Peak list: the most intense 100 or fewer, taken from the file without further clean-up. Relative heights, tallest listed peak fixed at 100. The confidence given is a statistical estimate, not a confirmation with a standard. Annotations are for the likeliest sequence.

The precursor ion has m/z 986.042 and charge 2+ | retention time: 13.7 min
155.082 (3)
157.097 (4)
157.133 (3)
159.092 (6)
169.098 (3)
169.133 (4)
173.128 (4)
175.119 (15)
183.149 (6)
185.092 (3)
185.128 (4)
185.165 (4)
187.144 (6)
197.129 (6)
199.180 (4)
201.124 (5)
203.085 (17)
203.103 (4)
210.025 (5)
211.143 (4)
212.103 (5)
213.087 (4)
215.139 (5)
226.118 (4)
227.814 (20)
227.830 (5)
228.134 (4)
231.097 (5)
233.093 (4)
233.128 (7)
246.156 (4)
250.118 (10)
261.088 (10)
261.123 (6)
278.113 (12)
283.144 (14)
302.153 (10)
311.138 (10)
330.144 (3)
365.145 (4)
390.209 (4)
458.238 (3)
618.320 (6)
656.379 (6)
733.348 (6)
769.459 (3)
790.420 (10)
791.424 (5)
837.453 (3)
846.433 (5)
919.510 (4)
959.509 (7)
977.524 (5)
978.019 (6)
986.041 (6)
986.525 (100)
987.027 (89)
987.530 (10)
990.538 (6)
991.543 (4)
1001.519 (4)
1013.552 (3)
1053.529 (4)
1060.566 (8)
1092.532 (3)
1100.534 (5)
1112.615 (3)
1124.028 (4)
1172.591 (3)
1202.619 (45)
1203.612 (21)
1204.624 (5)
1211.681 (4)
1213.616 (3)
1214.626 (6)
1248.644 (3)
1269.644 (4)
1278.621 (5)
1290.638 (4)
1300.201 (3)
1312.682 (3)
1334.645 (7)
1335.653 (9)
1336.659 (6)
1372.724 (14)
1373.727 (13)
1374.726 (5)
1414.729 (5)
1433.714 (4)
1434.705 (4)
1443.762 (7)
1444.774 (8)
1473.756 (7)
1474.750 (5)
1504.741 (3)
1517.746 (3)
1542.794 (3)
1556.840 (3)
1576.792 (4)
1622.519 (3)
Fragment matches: 175.119: y1; 790.420: y7; 990.538: y9; 1202.619: y11; 1372.724: y13; 1443.762: y14; 1556.840: y15; 203.085: b2; 302.153: b3; 656.379: b7; 769.459: b8; 977.524: precursor-NH3^2+; 986.041: precursor^2+; 791.424: y7 isotope; 978.019: precursor-NH3^2+ isotope; 991.543: y9 isotope; 1203.612: y11 isotope; 1204.624: y11 2nd isotope; 1373.727: y13 isotope; 1374.726: y13 2nd isotope; 1444.774: y14 isotope
Candidate sequences:
1) MAVLLAGLPDSIPGFTVNR [99%]
Formula: C89H147N23O25S
Calculated mass: 1970.0659 Da
Intensity explained: 27%
Bond coverage: 10 of 18
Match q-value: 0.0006
Likely co-fragmented peptide: NYSPYYNTIDDLKDQIVDLTVGNNKTLLDIDNTR [z=4] - 278.113: b2; 365.145: b3; 390.209: y3; 618.320: y5; 733.348: y6; 846.433: y7; 959.509: y8; 1060.566: y9; 1473.756: y13

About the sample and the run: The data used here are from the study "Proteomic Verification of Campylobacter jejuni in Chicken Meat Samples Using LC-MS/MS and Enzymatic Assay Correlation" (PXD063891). Bacterial colonies isolated from retail chicken meat, screened with a chromogenic hippuricase assay for Campylobacter jejuni, were analysed by shotgun proteomics to verify species identity. Isolates with both positive and negative enzymatic results were included. Sample conditions: material: bacterial colonies isolated from retail chicken meat; medium: selective agar, microaerobic, 37 °C; extract: whole-cell lysate, in-gel trypsin digest. The proteins were cleaved with trypsin. Acquisition was done on Orbitrap Exploris 240.